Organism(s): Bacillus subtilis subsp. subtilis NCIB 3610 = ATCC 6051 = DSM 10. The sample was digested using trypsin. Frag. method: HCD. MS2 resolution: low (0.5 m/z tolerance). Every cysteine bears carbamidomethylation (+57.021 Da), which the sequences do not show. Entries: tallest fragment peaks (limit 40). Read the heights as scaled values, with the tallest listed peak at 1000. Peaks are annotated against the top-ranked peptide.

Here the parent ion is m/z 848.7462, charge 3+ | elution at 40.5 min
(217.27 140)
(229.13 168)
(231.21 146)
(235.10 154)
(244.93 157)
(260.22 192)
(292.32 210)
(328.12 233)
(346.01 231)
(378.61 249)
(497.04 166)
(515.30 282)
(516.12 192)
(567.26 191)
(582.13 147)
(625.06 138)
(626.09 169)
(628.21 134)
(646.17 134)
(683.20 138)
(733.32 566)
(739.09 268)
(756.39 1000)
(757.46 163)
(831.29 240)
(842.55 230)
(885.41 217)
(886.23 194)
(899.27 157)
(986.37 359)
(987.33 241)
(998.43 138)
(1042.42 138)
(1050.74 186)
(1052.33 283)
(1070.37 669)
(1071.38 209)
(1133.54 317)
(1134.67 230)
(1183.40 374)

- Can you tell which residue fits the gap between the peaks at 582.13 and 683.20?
  gap=101.07; residue=threonine (T); residue mass=101.05

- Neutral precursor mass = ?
  Taking the proton mass 1.00728 off the m/z and then multiplying by 3 gives 2543.217 Da.

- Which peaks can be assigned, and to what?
  260.22 is y2 | 756.39 is y6 | 885.41 is y7 | 986.37 is y8 | 1133.54 is y9 | 567.26 is y9^2 | 1050.74 is y18^2 | 346.01 is b3 | 582.13 is b5 | 683.20 is b6 | 899.27 is b8 | 1070.37 is b10 | 1183.40 is b11 | 328.12 is b3-H2O | 1052.33 is b10-H2O | 1042.42 is a10 | 757.46 is y6+i | 987.33 is y8+i | 1071.38 is b10+i | 1134.67 is y9+i

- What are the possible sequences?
  ETDVHTTDGNILDFTEPNRELK
Assignment confidence: 99%

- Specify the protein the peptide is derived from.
  Uncharacterized protein YjcH (yjcH, O31630), residues 183 to 204.

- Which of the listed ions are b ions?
  b3, b5, b6, b8, b10 and b11.

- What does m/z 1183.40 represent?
  m/z 1183.40 corresponds to b11, i.e. the first 11 residues (ETDVHTTDGNI), charge 1+.